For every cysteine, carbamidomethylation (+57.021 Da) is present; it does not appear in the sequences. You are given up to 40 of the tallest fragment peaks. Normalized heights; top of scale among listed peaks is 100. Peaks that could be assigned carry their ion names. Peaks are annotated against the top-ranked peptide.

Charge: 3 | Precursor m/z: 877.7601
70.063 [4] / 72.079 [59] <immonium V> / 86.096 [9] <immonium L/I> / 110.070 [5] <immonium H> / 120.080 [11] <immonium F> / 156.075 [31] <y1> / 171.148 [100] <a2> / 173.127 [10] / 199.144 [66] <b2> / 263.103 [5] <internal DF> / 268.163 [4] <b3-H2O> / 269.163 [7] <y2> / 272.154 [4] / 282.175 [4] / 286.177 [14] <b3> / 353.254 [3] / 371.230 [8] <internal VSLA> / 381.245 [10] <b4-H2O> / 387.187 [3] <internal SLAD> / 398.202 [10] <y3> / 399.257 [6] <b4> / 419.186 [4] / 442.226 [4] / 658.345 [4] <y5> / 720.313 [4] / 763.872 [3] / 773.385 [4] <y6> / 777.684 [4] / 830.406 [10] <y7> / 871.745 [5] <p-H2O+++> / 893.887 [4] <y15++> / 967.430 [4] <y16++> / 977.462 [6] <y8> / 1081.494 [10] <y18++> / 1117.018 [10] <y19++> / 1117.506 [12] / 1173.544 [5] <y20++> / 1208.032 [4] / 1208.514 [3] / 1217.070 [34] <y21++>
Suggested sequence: VVSLADIFEHVEGEEFGDFIELH (prob. 99%)
Molecular formula: C121H175N27O39
Theoretical neutral mass: 2630.2540 Da
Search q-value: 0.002
Protein's organism: Haloferax mediterranei

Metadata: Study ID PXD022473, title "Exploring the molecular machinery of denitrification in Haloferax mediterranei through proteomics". The sample was prepared from Haloferax mediterranei ATCC 33500. Sample conditions: strain: R-4 (ATCC 33500); material: membrane fraction (detergent micelles); genotype: wild type; treatment: anaerobic with 50 mM nitrate (denitrifying); time: 6 days anaerobic incubation; medium: 20% salt water with 0.5% yeast extract; extract: Triton X-100 solubilised membrane proteins; method: reversed-phase peptide LC, positive ESI QTOF, Auto MS/MS. Digestion was done with trypsin. Peptide fragmentation: CID.